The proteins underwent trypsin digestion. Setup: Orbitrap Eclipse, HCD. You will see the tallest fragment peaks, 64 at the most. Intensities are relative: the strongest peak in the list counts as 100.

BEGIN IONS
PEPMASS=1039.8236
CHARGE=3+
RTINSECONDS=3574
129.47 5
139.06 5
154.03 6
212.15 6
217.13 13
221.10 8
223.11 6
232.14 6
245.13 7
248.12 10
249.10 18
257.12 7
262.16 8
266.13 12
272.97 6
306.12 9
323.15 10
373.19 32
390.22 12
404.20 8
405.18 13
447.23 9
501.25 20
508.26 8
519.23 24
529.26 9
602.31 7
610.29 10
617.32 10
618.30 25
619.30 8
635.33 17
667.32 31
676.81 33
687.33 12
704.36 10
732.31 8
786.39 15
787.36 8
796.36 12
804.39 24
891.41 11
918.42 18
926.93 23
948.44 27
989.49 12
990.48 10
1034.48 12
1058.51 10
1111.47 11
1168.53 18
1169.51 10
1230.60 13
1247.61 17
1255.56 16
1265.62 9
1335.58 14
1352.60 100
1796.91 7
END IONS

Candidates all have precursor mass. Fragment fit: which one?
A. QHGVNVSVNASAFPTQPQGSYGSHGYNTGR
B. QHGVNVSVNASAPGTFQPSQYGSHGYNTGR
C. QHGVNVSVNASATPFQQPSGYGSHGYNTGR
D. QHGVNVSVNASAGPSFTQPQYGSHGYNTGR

The answer is C. Tally of matched b and y ions: 12 for A, 11 for B, 17 for C and 11 for D.

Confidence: almost certain
What each peak is: 232.14 y2 | 447.23 y4 | 610.29 y5 | 667.32 y6 | 804.39 y7 | 891.41 y8 | 948.44 y9 | 1111.47 y10 | 1168.53 y11 | 1255.56 y12 | 1352.60 y13 | 676.81 y13^2+ | 926.93 y17^2+ | 266.13 b2 | 323.15 b3 | 635.33 b6 | 1265.62 b13 | 787.36 y7-NH3 | 1335.58 y13-NH3 | 732.31 y14-NH3^2+ | 796.36 y15-NH3^2+ | 918.42 y17-NH3^2+ | 248.12 b2-H2O | 249.10 b2-NH3 | 306.12 b3-NH3 | 404.20 b4-H2O | 405.18 b4-NH3 | 519.23 b5-NH3 | 617.32 b6-H2O | 618.30 b6-NH3 | 704.36 b7-H2O | 989.49 b10-NH3 | 1247.61 b13-H2O | 217.13 int(PF-CO) | 245.13 int(PF) | 257.12 int(QQ) | 373.19 int(PFQ) | 501.25 int(PFQQ)